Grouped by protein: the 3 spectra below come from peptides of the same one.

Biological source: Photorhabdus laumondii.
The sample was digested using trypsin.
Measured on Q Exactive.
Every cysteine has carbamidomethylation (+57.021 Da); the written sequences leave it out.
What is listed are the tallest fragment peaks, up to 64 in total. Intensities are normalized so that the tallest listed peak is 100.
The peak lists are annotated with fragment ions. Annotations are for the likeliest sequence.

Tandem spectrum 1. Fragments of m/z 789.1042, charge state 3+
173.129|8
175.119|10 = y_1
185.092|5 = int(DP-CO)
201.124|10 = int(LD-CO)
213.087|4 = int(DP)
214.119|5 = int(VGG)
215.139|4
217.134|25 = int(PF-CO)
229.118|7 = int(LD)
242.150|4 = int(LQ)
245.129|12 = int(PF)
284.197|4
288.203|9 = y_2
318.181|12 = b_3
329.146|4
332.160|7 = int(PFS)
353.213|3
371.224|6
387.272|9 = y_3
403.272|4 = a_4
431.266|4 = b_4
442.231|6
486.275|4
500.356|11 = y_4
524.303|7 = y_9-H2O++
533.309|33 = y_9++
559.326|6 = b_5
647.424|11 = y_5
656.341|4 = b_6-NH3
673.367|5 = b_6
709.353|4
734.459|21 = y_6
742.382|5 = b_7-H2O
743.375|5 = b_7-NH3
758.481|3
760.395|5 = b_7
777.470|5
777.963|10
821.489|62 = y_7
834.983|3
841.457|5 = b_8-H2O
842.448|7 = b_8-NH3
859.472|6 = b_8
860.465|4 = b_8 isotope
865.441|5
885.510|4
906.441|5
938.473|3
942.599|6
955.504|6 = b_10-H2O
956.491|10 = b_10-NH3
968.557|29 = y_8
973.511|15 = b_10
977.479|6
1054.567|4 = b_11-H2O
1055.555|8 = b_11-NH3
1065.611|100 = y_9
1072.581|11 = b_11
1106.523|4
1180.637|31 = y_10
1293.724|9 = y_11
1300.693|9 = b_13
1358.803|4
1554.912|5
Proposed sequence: LGFLQNSVGGVLDPFSSFLVLR - 99%

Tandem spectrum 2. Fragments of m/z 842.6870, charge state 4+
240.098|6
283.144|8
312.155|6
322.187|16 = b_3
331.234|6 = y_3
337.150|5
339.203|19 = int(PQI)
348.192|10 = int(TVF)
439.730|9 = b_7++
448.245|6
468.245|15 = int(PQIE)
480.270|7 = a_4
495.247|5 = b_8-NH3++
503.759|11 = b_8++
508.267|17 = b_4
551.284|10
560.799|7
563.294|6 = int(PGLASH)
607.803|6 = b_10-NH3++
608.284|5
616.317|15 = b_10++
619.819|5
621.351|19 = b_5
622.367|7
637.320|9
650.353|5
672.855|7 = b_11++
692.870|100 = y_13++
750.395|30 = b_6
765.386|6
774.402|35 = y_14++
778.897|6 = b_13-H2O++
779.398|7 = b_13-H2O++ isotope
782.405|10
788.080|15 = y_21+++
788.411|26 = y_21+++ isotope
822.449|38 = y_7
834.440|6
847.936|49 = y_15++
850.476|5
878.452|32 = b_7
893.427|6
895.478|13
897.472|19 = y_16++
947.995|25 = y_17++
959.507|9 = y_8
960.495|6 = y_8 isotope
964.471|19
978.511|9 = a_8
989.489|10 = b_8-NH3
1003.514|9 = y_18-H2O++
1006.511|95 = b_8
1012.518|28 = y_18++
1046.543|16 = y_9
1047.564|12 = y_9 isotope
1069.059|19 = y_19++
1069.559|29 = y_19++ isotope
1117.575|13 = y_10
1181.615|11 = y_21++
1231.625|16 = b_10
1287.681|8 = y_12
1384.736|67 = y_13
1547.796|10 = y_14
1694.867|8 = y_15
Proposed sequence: IAHWLEQQPQIETVFYPGLASHPQHELAK - 99%

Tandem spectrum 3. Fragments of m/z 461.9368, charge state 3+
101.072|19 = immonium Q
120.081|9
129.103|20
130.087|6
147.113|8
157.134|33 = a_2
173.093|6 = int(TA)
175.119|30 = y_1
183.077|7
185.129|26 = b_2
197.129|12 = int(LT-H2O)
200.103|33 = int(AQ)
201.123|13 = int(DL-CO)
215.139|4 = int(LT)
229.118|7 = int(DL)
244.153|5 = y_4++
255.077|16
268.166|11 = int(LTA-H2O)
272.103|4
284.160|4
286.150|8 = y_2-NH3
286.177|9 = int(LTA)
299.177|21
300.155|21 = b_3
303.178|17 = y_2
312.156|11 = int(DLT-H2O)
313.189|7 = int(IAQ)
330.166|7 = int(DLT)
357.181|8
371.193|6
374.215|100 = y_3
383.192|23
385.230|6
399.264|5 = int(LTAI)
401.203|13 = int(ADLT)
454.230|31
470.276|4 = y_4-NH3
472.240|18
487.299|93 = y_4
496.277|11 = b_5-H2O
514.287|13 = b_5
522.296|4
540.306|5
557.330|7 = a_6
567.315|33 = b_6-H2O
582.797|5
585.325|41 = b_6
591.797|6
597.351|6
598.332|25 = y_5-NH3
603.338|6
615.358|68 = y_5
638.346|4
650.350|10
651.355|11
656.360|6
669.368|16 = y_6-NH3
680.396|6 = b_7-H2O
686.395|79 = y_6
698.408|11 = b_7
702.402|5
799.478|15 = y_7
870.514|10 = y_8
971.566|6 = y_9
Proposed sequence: LADLTAIAQIAQR - 99%

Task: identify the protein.
Aminotransferase class I/II-fold pyridoxal phosphate-dependent enzyme (GPY51_20790, A0A6L9JU52).

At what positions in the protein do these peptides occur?
LADLTAIAQIAQR (151-163), LGFLQNSVGGVLDPFSSFLVLR (221-242), IAHWLEQQPQIETVFYPGLASHPQHELAK (261-289).

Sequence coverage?
The peptides cover 64 of the 384 residues, i.e. 17%.